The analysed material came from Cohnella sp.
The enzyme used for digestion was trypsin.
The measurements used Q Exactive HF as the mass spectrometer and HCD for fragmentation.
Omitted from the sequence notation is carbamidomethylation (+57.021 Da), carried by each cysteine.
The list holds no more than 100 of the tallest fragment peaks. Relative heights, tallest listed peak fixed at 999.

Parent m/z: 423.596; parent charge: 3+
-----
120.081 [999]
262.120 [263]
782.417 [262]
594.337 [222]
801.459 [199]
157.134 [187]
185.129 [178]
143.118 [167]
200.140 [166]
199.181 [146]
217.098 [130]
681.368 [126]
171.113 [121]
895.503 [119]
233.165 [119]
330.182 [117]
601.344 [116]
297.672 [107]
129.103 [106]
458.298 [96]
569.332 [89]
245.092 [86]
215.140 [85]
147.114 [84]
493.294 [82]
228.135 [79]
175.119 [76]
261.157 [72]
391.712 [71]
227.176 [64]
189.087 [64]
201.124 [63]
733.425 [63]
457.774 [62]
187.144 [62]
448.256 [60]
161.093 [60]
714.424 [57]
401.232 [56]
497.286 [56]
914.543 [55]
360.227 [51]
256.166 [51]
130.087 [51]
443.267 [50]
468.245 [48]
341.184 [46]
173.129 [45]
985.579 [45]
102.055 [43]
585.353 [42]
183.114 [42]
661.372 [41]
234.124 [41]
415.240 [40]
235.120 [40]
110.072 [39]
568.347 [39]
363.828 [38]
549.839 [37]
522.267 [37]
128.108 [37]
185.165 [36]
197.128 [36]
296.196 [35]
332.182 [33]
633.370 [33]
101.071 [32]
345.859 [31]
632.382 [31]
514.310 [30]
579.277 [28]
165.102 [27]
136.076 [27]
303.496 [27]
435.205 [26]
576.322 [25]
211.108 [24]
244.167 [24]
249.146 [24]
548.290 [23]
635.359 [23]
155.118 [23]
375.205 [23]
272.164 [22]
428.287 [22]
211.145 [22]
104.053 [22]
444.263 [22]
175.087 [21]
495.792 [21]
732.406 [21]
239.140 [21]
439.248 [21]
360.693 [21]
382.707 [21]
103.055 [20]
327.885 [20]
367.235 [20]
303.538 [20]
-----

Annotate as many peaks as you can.
y1 +K (147.114), y2 +P (244.167), y4 +NR (514.310), y5 +S (601.344), y6 +L (714.424), y7 +S (801.459), y7++ (401.232), y8 +I (914.543), y8++ (457.774), y9 +A (985.579), y9++ (493.294), y10++ +I (549.839), y11++ +A (585.353), b2 +VA (171.113), y1-H2O (129.103), y1-NH3 (130.087), y4-NH3 (497.286), y4-NH3++ (249.146), a2 (143.118)

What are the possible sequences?
VAIAISLSNRPK (secure, 99%)

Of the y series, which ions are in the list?
y1, y2, y4, y5, y6, y7, y8, y9, y10 and y11.

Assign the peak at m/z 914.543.
That's y8 at m/z 914.543, in other words the last 8 residues (ISLSNRPK), charge 1+.

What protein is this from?
ABC transporter ATP-binding protein (KB449_16180, A0ABT6TI80, Cohnella hashimotonis), residues 149 to 160.

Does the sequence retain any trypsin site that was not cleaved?
Count: 0.